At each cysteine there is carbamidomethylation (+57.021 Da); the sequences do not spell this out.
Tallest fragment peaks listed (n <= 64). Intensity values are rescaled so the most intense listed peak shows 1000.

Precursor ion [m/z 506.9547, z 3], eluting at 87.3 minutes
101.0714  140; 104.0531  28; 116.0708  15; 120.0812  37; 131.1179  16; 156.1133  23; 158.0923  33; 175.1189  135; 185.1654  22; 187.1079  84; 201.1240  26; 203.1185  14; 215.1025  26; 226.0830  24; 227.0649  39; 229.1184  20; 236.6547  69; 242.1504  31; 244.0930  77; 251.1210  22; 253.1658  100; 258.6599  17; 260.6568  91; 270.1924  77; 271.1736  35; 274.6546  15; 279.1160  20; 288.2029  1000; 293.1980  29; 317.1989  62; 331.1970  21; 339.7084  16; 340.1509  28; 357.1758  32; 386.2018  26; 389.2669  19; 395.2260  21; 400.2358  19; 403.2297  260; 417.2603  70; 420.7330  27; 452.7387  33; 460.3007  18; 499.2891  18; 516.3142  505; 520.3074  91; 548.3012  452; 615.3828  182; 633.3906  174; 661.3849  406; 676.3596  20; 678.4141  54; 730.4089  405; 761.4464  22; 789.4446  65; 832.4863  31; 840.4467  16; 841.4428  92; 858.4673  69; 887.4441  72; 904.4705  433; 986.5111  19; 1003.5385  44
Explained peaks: 288.2029: y2, 516.3142: y4, 548.3012: b4, 904.4705: b7, 661.3849: b5, 730.4089: y6, 403.2297: y3, 615.3828: y5, 633.3906: a5, 101.0714: imm Q, 175.1189: y1, 253.1658: b2-NH3, 841.4428: y7-NH3, 520.3074: a4, 187.1079: internal DV-CO, 270.1924: b2, 244.0930: internal QD, 887.4441: b7-NH3, 417.2603: b3, 858.4673: y7, 789.4446: b6, 1003.5385: b8, 120.0812: imm F, 271.1736: y2-NH3, 452.7387: b7²⁺, 158.0923: y1-NH3, 357.1758: internal LQD, 242.1504: internal LQ, 104.0531: imm M, 420.7330: y7-H2O²⁺, 201.1240: internal LD-CO, 386.2018: y3-NH3, 215.1025: internal DV, 761.4464: a6, 251.1210: internal FM-CO, 331.1970: b5²⁺, 395.2260: b6²⁺, 229.1184: internal LD, 279.1160: internal FM, 986.5111: b8-NH3, 389.2669: a3, 400.2358: b3-NH3, 499.2891: y4-NH3, 258.6599: y4²⁺, 274.6546: b4²⁺
Proposed peptide: IRFMLQDVLDLR 70%; or IRFMLQDVIDLR 30%
Measured neutral mass: 1517.842 Da

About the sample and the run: The sample originates from Homo sapiens. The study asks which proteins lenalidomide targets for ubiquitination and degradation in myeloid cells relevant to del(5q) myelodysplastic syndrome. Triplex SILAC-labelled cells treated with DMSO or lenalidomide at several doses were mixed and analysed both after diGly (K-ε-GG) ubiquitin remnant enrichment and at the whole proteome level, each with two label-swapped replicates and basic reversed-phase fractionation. Protein digestion was performed with trypsin. Acquired with HCD fragmentation.